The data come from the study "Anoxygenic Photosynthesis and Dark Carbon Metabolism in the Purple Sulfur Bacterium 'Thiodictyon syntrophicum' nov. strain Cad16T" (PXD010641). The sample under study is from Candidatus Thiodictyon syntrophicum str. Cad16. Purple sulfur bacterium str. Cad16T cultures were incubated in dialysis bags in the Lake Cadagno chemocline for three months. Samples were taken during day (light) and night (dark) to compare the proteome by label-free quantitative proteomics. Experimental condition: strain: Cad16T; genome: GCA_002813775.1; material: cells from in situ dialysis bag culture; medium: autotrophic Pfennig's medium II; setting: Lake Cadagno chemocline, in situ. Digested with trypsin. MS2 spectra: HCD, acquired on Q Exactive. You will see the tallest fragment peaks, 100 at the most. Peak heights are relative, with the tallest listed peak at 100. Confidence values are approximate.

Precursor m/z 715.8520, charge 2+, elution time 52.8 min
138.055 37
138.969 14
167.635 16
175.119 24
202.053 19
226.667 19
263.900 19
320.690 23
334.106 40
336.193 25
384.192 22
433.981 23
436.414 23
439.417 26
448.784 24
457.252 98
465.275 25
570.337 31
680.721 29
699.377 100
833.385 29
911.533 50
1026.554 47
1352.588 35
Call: AM(ox)DADLVELPANR
Certainty: almost certain
Chemical formula: C59H99N17O22S; Precursor mass error: +1.6 ppm; Explained intensity: 49%; Bond coverage: 7 of 12; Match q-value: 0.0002; Protein's organism: Candidatus Thiodictyon; Residues whose order the peaks leave open: A1-D3, L6-V7, P10-N12
Labelled peaks: 175.12 y1 | 334.11 b3 | 457.25 y4 | 570.34 y5 | 699.38 y6 | 911.53 y8 | 1026.55 y9